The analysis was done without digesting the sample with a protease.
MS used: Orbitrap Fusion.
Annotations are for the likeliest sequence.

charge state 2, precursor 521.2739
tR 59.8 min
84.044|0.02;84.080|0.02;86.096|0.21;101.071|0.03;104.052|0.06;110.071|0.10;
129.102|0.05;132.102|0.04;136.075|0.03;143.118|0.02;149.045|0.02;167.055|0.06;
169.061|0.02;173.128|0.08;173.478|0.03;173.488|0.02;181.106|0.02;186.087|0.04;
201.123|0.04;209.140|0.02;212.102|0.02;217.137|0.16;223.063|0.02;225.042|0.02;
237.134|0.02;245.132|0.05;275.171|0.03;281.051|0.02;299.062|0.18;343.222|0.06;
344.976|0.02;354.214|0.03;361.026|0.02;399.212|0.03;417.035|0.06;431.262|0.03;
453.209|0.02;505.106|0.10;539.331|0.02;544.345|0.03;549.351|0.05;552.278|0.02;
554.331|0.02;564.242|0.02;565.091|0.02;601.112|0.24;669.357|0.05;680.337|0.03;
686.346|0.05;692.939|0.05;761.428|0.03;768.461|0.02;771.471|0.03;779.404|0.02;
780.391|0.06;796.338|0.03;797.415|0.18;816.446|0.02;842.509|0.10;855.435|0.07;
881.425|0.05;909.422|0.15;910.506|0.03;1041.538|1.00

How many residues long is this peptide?
Its length is 9 residues.

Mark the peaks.
354.214 y3 | 554.331 y5 | 669.357 y6 | 797.415 y7 | 399.212 y7++ | 910.506 y8 | 245.132 b2 | 779.404 y7-H2O | 780.391 y7-NH3 | 217.137 a2 | 1041.538 parent | 453.209 int DSIH | 84.044 Imm-Q-NH3 | 86.096 Imm-L/I | 101.071 Imm-Q | 104.052 Imm-M | 110.071 Imm-H

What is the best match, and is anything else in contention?
MLQDSIHVV (prob. 99%)

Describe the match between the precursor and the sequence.
The error is +0.7 ppm, given a calculated m/z of 521.2735.

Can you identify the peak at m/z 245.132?
m/z: 245.132 | Ion: b2 | Description: the first 2 residues (ML), charge 1+